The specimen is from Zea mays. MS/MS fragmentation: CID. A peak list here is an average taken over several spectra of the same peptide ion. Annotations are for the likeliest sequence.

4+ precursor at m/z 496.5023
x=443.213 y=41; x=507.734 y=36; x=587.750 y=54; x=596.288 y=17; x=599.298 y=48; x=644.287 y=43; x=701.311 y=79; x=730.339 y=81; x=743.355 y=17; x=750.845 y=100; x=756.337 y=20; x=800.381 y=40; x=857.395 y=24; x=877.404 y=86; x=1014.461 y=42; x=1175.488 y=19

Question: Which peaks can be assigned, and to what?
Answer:
mz,ion
750.845,y(12)^2
877.404,y(7)
730.339,y(6)
701.311,y(11)^2
587.750,y(9)^2
599.298,y(5)
644.287,y(10)^2
1014.461,y(8)
443.213,y(3)
800.381,y(13)^2
507.734,y(8)^2
857.395,y(14)^2

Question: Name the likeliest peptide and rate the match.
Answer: AVVNVVNIC[+57.0215]HFMGVMHR
Confidence: 0.99

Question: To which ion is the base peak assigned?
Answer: The signal at m/z 750.845 is annotated y(12)^2: the last 12 residues (VNICHFMGVMHR), charge 2+.

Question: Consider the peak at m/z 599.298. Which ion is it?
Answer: The ion y(5) accounts for m/z 599.298: the last 5 residues (GVMHR), charge 1+.

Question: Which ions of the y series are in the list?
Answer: y3, y5, y6, y7, y8, y9, y10, y11, y12, y13 and y14.